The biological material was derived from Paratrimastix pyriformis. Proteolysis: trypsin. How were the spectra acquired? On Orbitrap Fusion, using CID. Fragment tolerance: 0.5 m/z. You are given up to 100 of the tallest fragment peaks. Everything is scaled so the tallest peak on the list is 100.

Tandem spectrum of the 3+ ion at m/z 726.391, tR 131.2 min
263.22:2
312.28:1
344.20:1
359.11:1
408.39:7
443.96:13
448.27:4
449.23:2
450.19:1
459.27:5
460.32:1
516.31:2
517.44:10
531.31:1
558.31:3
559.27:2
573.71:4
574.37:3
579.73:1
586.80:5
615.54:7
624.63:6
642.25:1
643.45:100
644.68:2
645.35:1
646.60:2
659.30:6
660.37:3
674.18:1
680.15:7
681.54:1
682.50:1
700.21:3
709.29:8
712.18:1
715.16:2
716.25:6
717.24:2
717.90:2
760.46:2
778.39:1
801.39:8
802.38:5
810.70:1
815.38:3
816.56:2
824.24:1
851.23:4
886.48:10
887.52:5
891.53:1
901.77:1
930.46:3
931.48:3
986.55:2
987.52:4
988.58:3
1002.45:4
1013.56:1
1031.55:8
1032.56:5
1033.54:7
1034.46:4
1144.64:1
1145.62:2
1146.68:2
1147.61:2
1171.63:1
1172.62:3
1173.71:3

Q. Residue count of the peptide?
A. Length: 18 residues.

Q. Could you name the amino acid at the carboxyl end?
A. Arginine (R).

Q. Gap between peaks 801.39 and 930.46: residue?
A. With a residue mass of 129.04, glutamate (E) matches the gap of 129.07.

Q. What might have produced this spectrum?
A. (+229.16)-SVDGQVAFITEAATVFHR
Assignment confidence: 0.99
Alternatives: n/a

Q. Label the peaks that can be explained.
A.
443.96 b(7)++
459.27 y(3)
460.32 y(3) iso1
517.44 b(8)++
558.31 y(4)
559.27 y(4) iso1
659.30 y(5)
660.37 y(5) iso1
801.39 y(7)
802.38 y(7) iso1
886.48 b(7)
887.52 b(7) iso1
930.46 y(8)
1031.55 y(9)
1032.56 y(9) iso1
1033.54 b(8)
1034.46 b(8) iso1
1144.64 y(10)
1146.68 b(9)
1147.61 b(9) iso1

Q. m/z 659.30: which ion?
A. Ion: y(5). m/z: 659.30. Corresponds to the last 5 residues (TVFHR), charge 1+.

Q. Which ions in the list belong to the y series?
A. y3, y4, y5, y7, y8, y9 and y10.